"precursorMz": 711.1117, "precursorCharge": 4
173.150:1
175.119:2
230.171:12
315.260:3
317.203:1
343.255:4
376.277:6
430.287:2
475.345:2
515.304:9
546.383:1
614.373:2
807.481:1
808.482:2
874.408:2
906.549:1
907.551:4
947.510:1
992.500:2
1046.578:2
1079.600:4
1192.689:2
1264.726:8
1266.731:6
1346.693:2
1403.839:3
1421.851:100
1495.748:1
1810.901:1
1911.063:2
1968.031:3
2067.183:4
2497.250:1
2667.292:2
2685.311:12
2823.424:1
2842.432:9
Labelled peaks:
| m/z | ion |
|---|---|
| 175.119 | y1 |
| 230.171 | tag ion |
| 317.203 | a1 |
| 874.408 | y8 |
| 1346.693 | y10 |
| 1495.748 | b10 |
| 1968.031 | b12 |
| 2497.250 | y19 |
Call: [TMT6plex]-DSSGWSSSK[TMT6plex]DK[TMT6plex]DAYSSFGSR
Reliability: 0.60
Neutral mass: 2840.418 Da

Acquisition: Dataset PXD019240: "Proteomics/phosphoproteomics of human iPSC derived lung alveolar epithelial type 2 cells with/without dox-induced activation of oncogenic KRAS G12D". Organism(s): Homo sapiens. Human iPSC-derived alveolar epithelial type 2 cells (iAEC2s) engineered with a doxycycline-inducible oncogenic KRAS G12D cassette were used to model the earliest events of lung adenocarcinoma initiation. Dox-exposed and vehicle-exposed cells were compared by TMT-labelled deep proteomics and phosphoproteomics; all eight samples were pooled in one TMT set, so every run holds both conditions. The sample: strain: iPSC line with NKX2-1 GFP and SFTPC tdTomato reporters; material: iPSC-derived alveolar epithelial type 2 cells; genotype: doxycycline-inducible KRAS G12D in AAVS1; extract: whole proteome; tmt mix: doxycycline vs vehicle. Protein digestion was performed with trypsin. Instrument | Q Exactive HF-X. Peaks come from MaxQuant's processed lists, in which most multiply charged fragments are given as 1+.